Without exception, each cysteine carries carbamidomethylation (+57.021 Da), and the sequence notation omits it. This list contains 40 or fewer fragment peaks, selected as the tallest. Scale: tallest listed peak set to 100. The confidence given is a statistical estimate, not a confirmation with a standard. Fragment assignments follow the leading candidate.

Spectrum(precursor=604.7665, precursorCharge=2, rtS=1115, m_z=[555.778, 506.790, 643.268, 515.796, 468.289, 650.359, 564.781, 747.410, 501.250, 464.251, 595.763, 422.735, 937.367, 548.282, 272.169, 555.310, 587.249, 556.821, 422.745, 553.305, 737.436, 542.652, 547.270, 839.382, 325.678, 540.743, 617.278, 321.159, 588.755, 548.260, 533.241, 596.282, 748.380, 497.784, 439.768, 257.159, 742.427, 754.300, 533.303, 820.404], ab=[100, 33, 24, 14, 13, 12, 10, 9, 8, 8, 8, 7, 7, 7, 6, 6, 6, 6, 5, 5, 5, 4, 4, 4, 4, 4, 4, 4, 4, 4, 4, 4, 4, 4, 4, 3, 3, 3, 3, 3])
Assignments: y(2) +PR 272.169 | y(4) +PV 468.289 | y(6) +LS[+79.9663] 748.380 | b(7) 937.367 | y(5)-H2O 617.278 | b(5)-H3PO4 643.268 | b(7)-H3PO4 839.382 | parent-H3PO4²⁺ 555.778 | parent-H2O²⁺ 595.763
Call: HRS[+79.9663]LS[+79.9663]PVPR
Estimated probability: 90%
PTMs: phosphorylation on S3 and phosphorylation on S5; Formula: C45H79N17O18P2; Calculated mass: 1207.5264 Da; Mass error: -6.6 ppm; Share of listed intensity explained: 46%; Bonds covered: 3 of 8; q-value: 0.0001; Precursor neutral mass: 1207.518 Da

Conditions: Sample origin: Homo sapiens. The digestion used trypsin. Acquisition was done on autoflex.